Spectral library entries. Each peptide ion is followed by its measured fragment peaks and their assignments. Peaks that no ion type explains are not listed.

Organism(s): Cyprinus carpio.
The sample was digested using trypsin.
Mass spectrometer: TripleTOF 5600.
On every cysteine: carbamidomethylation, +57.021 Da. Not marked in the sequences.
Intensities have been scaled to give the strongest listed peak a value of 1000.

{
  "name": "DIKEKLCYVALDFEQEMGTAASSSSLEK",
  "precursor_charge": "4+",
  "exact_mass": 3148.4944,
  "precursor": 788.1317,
  "peaks": [[102.055,192,"Imm-E"],[104.054,108,"Imm-M"],[120.082,222,"Imm-F"],[129.104,86,"y1-H2O"],[201.120,276,"a2"],[229.119,111,"b2"],[389.244,165,"y3"],[476.264,135,"y4"],[563.305,222,"y5"],[610.813,118,"b10 2+"],[650.333,303,"y6"],[667.356,111,"b11 2+"],[724.888,531,"b12 2+"],[737.368,727,"y7"],[759.375,111,"y27 4+"],[798.417,168,"b13 2+"],[808.402,661,"y8"],[980.479,251,"y10"],[982.981,111,"b16-NH3 2+"],[991.486,162,"b16 2+"],[1019.485,333,"y11-H2O"],[1037.497,1000,"y11"],[1149.608,143,"b9"],[1150.543,252,"y12-H2O"],[1168.552,276,"y12"],[1220.624,192,"b10"],[1448.742,113,"b12"]]
}
How sure: secure, 99%

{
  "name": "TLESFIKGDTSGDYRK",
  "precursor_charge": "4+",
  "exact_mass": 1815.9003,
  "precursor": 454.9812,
  "peaks": [[120.079,853,"Imm-F"],[129.104,867,"y1-H2O"],[147.112,493,"y1"],[187.142,986,"a2"],[197.127,613,"b2-H2O"],[215.139,854,"b2"],[466.275,993,"y3"],[620.305,524,"y5-H2O"],[638.322,974,"y5"],[725.357,480,"y6"],[826.405,1000,"y7"],[998.454,613,"y9"],[1126.562,240,"y10"]]
}
How sure: secure, 99%

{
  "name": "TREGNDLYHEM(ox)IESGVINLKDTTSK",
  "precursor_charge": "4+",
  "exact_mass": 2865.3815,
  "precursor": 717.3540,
  "peaks": [[110.072,252,"Imm-H"],[130.085,248,"y1-NH3"],[147.115,203,"y1"],[200.139,122,"int. IN-CO"],[228.134,252,"int. IN"],[335.194,122,"y3"],[387.190,122,"int. IESG"],[436.238,288,"y4"],[453.746,126,"y8 2+"],[510.297,167,"y9 2+"],[551.266,410,"y5"],[639.992,203,"y17 3+"],[661.340,203,"y6-H2O"],[673.289,798,"b6"],[679.358,1000,"y6"],[681.786,667,"b11 2+"],[713.093,203,"p-NH3 4+"],[786.381,414,"b7"],[792.434,464,"y7"],[865.882,724,"b15-H2O 2+"],[878.421,210,"b23 3+"],[889.459,324,"y8-NH3"],[906.496,924,"y8"],[921.446,325,"a8"],[924.412,500,"b16 2+"],[949.436,848,"b8"],[980.947,126,"b17 2+"],[1019.575,412,"y9"],[1086.495,379,"b9"],[1215.540,257,"b10"],[1298.580,455,"b11-CH4SO"],[1475.670,207,"b12"],[1748.750,520,"b15"]]
}
How sure: secure, 99%

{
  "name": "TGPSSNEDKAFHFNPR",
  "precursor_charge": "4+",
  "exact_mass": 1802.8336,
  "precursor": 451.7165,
  "peaks": [[110.072,103,"Imm-H"],[120.078,89,"Imm-F"],[127.085,149,"int. GP-CO"],[131.084,148,"a2"],[155.083,148,"int. GP"],[159.077,205,"b2"],[175.116,66,"y1"],[185.094,123,"int. PS"],[202.082,67,"int. SN"],[255.145,120,"y2-NH3"],[262.118,68,"int. FN"],[272.171,385,"y2"],[369.185,102,"y3-NH3"],[377.860,67,"y9 3+"],[386.212,314,"y3"],[399.178,113,"int. HFN"],[412.201,352,"y14 4+"],[412.456,123,"y14 4+ M+1"],[426.456,67,"y15 4+"],[444.725,170,"y7 2+"],[487.901,146,"y12 3+"],[516.913,281,"y13 3+"],[533.283,1000,"y4"],[566.284,136,"y9 2+"],[568.269,216,"y15 3+"],[630.808,159,"y10 2+"],[670.341,637,"y5"],[687.827,188,"y11 2+"],[731.348,443,"y12 2+"],[774.866,588,"y13 2+"],[817.414,558,"y6"],[888.452,531,"y7"],[1016.547,250,"y8"],[1131.590,68,"y9"],[1242.592,100,"y10-H2O"],[1531.690,67,"y13-NH3"],[1645.772,397,"y14"]]
}
How sure: secure, 99%